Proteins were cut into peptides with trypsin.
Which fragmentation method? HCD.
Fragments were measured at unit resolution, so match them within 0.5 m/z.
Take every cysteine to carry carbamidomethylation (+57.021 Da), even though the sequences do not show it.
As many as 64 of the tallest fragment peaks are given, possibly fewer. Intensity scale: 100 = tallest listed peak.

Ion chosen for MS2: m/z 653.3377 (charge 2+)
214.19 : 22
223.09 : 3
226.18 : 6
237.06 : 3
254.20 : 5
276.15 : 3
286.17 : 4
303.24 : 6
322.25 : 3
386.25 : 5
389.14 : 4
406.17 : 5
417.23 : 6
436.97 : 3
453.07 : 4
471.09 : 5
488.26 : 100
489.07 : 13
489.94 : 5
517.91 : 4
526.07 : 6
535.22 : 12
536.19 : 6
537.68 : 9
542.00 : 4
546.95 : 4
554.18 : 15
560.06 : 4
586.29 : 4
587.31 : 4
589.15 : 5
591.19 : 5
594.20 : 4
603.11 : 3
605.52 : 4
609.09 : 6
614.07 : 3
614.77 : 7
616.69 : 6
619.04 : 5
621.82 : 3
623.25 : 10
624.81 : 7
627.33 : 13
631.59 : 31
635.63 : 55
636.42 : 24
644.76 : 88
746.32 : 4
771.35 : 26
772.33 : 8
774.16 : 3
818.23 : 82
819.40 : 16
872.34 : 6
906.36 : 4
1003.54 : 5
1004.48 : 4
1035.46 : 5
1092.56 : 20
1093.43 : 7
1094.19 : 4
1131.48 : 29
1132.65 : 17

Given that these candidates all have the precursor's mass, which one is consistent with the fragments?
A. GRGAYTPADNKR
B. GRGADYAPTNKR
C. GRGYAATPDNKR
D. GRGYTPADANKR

D
Matched b and y ions: 12 for A, 10 for B, 13 for C and 18 for D.

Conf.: 0.99
Annotation: 214.19 b2, 254.20 b3-NH3, 286.17 y2-NH3, 303.24 y2, 386.25 y7++, 406.17 a4, 488.26 y4, 489.07 y4 M+1, 535.22 b5, 537.68 y10-H2O++, 586.29 y5-NH3, 624.81 y11++, 644.76 parent-H2O++, 771.35 y7, 772.33 y7 M+1, 818.23 b8, 819.40 b8 M+1, 1003.54 b10, 1035.46 y9, 1092.56 y10, 1093.43 y10 M+1, 1131.48 b11, 1132.65 b11 M+1